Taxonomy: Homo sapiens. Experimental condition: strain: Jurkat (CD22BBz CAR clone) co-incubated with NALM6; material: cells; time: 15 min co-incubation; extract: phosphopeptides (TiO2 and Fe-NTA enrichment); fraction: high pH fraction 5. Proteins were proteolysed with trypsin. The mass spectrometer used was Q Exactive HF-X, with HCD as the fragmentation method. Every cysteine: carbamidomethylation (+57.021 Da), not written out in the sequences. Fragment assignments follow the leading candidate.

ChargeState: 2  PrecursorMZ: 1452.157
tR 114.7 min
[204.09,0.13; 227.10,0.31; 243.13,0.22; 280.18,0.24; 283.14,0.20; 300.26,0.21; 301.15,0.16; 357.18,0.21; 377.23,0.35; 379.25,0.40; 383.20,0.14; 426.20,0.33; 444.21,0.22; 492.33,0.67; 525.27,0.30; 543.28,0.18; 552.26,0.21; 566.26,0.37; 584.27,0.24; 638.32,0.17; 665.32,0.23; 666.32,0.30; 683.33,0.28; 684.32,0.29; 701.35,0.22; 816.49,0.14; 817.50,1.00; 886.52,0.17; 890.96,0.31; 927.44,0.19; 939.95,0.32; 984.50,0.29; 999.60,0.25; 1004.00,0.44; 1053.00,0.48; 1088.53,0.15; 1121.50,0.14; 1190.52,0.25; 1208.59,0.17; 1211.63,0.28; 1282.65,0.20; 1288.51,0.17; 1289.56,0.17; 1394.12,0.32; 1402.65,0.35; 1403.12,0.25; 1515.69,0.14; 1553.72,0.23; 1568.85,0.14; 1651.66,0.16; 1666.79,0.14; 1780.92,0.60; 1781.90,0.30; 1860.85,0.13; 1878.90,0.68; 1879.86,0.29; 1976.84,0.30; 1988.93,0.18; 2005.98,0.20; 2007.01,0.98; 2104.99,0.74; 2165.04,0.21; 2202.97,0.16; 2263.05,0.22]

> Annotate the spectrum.
280.18  y2
379.25  y3
492.33  y4
817.50  y7
984.50  y8
1976.84  y16
2202.97  y18
243.13  b2
357.18  b3
444.21  b4
543.28  b5
701.35  b7
927.44  b9
886.52  y8-H3PO4
999.60  y9-H3PO4
1208.59  y10-H2O
1553.72  y13-H3PO4
1666.79  y14-H3PO4
1878.90  y16-H3PO4
939.95  y16-H3PO4++
2104.99  y18-H3PO4
1053.00  y18-H3PO4++
1088.53  y19-H3PO4++
2263.05  y20-H3PO4
426.20  b4-H2O
525.27  b5-H2O
683.33  b7-H2O
684.32  b7-NH3
1121.50  b11-H2O
227.10  internal PE
283.14  internal NSV-H2O
301.15  internal NSV

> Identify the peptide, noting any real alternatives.
LENSVSAPEPDIS[Phospho]EEELS[Phospho]PEVIVEK[Label:2H(4)] (prob. 99%)

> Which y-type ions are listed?
y2, y3, y4, y7, y8, y16 and y18.